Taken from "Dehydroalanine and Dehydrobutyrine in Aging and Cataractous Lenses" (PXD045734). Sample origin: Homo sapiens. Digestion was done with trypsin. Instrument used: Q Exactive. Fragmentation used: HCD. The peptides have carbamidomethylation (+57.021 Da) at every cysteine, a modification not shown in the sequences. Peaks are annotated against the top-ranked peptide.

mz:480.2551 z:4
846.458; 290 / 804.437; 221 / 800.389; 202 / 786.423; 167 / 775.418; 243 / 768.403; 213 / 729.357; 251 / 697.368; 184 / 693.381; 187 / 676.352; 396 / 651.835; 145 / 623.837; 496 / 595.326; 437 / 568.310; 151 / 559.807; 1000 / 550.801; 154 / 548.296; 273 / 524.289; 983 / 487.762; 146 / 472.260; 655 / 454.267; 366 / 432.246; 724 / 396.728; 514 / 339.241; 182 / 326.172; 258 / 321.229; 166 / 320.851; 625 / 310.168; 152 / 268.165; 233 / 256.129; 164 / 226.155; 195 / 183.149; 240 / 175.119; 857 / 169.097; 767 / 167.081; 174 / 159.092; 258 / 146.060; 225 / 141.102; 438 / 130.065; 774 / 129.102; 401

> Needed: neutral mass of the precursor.
Result 1916.991 Da; calc: (m/z − 1.00728) × 4.

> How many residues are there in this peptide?
A total of 17 residues.

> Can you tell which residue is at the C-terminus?
Arginine [R].

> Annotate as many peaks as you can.
175.119 y(1)+; 693.381 y(5)+; 396.728 y(6)++; 432.246 y(7)++; 320.851 y(8)+++; 524.289 y(9)++; 559.807 y(10)++; 595.326 y(11)++; 623.837 y(12)++; 226.155 b(2)+; 339.241 b(3)+; 454.267 b(4)+; 729.357 b(6)+; 800.389 b(7)+; 548.296 y(4)-NH3+; 676.352 y(5)-NH3+; 775.418 y(6)-NH3+; 846.458 y(7)-NH3+; 472.260 y(8)-NH3++; 550.801 y(10)-H2O++; 321.229 b(3)-H2O+; 141.102 int PA-CO; 169.097 int PA; 256.129 int ASP; 268.165 int PAV; 326.172 int PID; 159.092 Imm-W

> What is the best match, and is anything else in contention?
KPIDW(diox)GAASPAVQSFRR
Confidence in the match: probable

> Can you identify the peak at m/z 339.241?
The signal at m/z 339.241 corresponds to b(3)+, namely the first 3 residues (KPI), charge 1+.

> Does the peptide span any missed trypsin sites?
1 missed, following R16.

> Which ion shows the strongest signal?
m/z 559.807 corresponds to y(10)++, i.e. the last 10 residues (ASPAVQSFRR), charge 2+.

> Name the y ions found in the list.
y1, y5, y6, y7, y8, y9, y10, y11 and y12.